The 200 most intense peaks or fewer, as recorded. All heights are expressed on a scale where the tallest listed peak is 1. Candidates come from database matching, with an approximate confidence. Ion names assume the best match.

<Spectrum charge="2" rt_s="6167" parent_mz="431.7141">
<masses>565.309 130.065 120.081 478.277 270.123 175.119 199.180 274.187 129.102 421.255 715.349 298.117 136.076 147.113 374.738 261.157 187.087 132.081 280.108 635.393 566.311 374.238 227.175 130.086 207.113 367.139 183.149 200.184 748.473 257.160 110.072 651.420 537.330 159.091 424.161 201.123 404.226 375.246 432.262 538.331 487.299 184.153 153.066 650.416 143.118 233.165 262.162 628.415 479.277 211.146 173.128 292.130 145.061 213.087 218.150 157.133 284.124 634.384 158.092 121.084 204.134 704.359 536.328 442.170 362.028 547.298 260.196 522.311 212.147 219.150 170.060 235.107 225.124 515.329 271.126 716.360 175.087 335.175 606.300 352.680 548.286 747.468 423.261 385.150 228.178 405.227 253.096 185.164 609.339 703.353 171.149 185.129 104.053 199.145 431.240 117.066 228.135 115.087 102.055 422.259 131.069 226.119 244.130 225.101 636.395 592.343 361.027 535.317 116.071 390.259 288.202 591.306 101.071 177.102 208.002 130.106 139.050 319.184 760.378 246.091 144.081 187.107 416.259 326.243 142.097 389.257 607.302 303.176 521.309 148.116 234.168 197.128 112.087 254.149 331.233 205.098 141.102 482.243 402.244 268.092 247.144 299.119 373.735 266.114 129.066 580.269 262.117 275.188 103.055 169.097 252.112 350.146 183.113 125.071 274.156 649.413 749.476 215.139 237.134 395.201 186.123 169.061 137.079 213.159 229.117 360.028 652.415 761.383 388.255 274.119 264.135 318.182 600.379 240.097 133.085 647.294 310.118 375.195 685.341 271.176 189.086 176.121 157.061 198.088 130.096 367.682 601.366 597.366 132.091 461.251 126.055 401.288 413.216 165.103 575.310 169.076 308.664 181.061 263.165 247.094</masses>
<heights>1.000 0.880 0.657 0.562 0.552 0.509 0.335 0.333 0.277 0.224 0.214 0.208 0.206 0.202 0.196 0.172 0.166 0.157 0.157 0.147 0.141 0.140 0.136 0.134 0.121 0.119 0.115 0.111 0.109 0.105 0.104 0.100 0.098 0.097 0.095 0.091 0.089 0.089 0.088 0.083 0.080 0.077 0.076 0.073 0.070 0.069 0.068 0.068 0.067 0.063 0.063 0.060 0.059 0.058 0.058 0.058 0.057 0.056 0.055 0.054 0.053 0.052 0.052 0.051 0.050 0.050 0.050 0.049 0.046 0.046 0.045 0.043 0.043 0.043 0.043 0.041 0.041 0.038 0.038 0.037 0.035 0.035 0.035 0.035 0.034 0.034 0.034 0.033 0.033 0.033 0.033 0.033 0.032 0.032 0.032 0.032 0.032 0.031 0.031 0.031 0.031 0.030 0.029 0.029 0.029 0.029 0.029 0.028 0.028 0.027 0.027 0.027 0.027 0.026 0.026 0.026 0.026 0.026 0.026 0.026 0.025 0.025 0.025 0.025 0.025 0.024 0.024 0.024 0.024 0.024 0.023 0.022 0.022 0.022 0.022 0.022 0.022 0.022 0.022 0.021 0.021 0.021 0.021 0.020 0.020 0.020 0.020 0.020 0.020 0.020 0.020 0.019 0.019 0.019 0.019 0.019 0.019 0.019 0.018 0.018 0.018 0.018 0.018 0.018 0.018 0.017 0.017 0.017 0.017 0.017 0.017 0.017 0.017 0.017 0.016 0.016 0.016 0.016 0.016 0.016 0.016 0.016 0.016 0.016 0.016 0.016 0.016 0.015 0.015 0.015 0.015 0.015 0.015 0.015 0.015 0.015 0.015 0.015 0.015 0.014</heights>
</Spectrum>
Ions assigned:
y1 +R: 175.119
y2 +V: 274.187
y3 +F: 421.255
y4 +G: 478.277
y5 +S: 565.309
b2 +(-17.03)-QW: 298.117
b3 +S: 385.150
b4 +G: 442.170
y1-17: 158.092
y2-17: 257.160
y3-17: 404.226
y4-17: 461.251
y5-18: 547.298
y5-17: 548.286
y5-18^2+: 274.156
y6-17^2+: 367.682
b2-18: 280.108
b3-18: 367.139
b4-18: 424.161
a2: 270.123
internal SG-28: 117.066
internal SG: 145.061
internal GF-28: 177.102
internal GF: 205.098
internal FV-28: 219.150
internal FV: 247.144
internal WS: 274.119
internal SGF: 292.130
imm. Q: 101.071
imm. R-17: 112.087
imm. F: 120.081
imm. W: 159.091
imm. F 13C: 121.084
y1 13C: 176.121
a2 13C: 271.126
y2 13C: 275.188
b2 13C: 299.119
y3-17 13C: 405.227
y3 13C: 422.259
y4 13C: 479.277
y5 13C: 566.311
Best candidate: (-17.03)-QWSGFVR
Probability correct: 0.99
Molecular formula: C41H55N11O10 | Explained intensity: 40% | Backbone bonds with an ion: 5 of 6 | Taxon: Mus musculus | Observed mass: 861.414 Da | Order not fixed by the main ion series: Q1-W2

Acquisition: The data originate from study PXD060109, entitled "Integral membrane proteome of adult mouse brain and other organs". The biological source of the sample is Mus musculus. Sample details: genotype: wild type; material: lung; extract: integral membrane fraction (carbonate-extracted); time: adult. Protease used: trypsin.